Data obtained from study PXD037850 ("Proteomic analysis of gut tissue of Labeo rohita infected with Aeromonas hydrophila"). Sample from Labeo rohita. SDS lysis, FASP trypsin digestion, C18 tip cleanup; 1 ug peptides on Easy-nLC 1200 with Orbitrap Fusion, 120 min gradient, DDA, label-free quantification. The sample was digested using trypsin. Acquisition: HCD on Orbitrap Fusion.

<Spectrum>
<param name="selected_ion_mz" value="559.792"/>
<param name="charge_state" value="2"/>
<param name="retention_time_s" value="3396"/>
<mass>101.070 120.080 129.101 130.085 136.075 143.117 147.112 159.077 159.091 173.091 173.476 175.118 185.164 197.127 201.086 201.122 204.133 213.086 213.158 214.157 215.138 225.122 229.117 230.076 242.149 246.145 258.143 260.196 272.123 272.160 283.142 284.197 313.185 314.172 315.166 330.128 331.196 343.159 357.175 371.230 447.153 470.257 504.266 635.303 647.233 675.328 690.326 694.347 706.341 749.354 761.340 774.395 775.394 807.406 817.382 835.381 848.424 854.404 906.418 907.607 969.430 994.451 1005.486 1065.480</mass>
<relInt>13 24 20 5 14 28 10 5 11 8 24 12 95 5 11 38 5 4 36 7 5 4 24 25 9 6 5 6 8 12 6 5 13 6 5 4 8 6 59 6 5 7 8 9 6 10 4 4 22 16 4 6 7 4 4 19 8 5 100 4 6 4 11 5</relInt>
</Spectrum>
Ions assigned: 147.112: y1, 260.196: y2, 504.266: y4, 635.303: y5, 706.341: y6, 835.381: y7, 906.418: y8, 1005.486: y9, 213.158: b2, 284.197: b3, 129.101: y1-H2O, 130.085: y1-NH3, 371.230: y3-H2O, 185.164: a2, 272.123: int. AEA, 447.153: int. EAMD
Top candidate: LVAEAMDELK, very strong
Molecular formula: C48H83N11O17S
Theoretical neutral mass: 1117.5689 Da
Matched intensity: 42%
Bond coverage: 8 of 9
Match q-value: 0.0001